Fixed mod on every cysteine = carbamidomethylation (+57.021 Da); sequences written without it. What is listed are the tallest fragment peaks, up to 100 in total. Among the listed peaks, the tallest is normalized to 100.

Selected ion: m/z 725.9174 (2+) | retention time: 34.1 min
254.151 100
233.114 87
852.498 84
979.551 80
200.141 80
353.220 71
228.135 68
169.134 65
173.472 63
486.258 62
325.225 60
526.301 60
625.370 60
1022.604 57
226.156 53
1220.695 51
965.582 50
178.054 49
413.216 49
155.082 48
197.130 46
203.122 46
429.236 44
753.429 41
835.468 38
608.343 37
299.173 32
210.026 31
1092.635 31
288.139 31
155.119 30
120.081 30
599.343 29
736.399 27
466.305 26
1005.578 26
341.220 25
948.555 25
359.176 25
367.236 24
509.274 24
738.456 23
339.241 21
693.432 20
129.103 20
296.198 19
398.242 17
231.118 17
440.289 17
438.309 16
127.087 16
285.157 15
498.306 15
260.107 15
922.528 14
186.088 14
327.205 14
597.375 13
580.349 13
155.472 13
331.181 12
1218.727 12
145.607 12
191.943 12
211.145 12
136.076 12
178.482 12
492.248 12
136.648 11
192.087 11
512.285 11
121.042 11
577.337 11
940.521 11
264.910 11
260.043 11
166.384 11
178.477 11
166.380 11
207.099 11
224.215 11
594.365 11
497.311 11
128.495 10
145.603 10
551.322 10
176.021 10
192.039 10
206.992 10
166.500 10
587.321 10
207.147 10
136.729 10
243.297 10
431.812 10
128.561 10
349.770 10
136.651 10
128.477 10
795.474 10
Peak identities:
  200.141 a2
  228.135 b2
  233.114 y2
  254.151 internal GPV
  285.157 b3
  296.198 internal PVV
  299.173 internal IGQ
  327.205 internal VQV
  341.220 internal QIV
  353.220 internal GPVV
  367.236 internal VIGP
  398.242 internal GQIV
  413.216 b4
  429.236 y4
  440.289 internal IVQV
  486.258 y5
  498.306 a5
  509.274 b5-17
  526.301 b5
  597.375 a6
  599.343 y6
  608.343 b6-17
  625.370 b6
  736.399 b7-17
  753.429 b7
  835.468 b8-17
  852.498 b8
  948.555 b9-17
  965.582 b9
  1005.578 b10-17
  1022.604 b10
  1218.727 b12
Proposed peptide: NIGQIVQVIGPVVD
Certainty: high
Competing matches: none close
Monoisotopic mass: 1449.8191 Da
Mass error: +0.8 ppm
Explained intensity: 49%
Backbone bonds with an ion: 10 of 13
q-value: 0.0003
Source protein: ATP synthase subunit beta (atpD, Q1Q3H0)
Residues: 8-21
Species: Kuenenia stuttgartiensis
Residues the ladder does not order: N1-I2, P11-V12, V13-D14

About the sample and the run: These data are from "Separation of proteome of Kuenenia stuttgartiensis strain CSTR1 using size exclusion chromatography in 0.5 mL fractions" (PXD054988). Biological source: Candidatus Kuenenia stuttgartensis. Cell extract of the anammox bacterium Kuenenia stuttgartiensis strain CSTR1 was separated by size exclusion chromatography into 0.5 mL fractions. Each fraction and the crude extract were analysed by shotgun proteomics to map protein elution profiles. The sample: run type: fraction series; strain: CSTR1; material: cell extract; extract: size exclusion fraction F3 (0.5 mL); fraction: F3. Proteins were cut into peptides with trypsin. Which instrument and fragmentation? Orbitrap Fusion and HCD.